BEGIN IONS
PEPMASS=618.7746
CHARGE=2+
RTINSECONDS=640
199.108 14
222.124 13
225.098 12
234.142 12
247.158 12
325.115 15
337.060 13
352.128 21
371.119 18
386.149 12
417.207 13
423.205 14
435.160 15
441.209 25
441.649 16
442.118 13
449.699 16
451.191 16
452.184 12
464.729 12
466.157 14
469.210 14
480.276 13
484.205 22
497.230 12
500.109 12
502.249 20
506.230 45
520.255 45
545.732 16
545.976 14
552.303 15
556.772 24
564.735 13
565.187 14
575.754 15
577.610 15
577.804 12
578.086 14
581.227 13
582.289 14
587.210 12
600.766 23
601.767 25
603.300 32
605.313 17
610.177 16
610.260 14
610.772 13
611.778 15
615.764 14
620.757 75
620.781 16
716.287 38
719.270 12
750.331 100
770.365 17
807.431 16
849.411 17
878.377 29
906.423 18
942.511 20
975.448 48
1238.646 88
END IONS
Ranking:
1. ENSGVM(ox)TPEEK, 99%
PTMs: oxidation on M6
Measured neutral mass: 1235.535 Da
Labelled peaks:
750.331: y6
975.448: y9-H2O
603.300: y5
502.249: y4
371.119: b4-NH3
906.423: y8
849.411: y7
545.732: y10-NH3²⁺
469.210: b5-H2O
610.260: precursor-NH3²⁺
497.230: y9²⁺

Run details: The biological source of the sample is Brucella abortus. The study characterises Mpc, a lipid transport complex with homology to the Mla and Pqi systems, in Brucella abortus, looking at its roles in envelope stress tolerance, macrophage survival and outer membrane vesicle lipid composition. This proteomics dataset is a Strep-tag pull-down of MpcA from a strain carrying chromosomal MpcA-StrepTag, used to identify its interaction partners. The sample: material: cell lysate; extract: Strep-tag affinity pull-down of MpcA (MagStrep XT beads). enzyme=trypsin. Measurements were performed with timsTOF Pro as the instrument.